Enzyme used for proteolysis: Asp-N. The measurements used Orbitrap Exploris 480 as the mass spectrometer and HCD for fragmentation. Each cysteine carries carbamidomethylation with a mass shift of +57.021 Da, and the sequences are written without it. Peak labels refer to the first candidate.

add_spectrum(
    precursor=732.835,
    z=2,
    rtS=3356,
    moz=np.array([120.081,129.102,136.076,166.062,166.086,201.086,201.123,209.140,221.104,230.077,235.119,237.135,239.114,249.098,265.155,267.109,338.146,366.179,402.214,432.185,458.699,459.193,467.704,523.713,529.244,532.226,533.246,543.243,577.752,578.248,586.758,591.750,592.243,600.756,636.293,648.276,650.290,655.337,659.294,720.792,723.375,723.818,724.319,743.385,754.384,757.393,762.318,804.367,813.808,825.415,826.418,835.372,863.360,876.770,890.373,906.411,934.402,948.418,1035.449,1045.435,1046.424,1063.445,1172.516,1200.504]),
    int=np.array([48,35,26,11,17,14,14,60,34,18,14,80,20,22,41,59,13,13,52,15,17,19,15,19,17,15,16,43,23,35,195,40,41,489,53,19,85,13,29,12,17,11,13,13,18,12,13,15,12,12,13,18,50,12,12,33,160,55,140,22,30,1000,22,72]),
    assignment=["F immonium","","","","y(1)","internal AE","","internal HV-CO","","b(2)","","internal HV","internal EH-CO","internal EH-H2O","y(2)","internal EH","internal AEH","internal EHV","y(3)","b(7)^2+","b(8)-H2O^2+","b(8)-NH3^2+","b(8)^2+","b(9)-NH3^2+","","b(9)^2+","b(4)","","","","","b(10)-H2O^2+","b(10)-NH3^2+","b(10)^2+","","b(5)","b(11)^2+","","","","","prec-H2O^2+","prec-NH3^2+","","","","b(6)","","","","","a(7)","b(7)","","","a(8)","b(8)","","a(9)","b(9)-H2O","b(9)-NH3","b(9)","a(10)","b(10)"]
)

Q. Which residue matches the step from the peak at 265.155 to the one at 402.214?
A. The gap comes to 137.059. The residue that fits is histidine (H), residue mass 137.059.

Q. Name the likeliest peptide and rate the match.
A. DNFRDNTAEHVF - fairly confident, 90%

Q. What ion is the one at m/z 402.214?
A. The peak at m/z 402.214 belongs to y(3), i.e. the last 3 residues (HVF), charge 1+.

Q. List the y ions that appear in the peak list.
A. y1, y2 and y3.

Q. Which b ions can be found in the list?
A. b2, b4, b5, b6, b7, b8, b9, b10 and b11.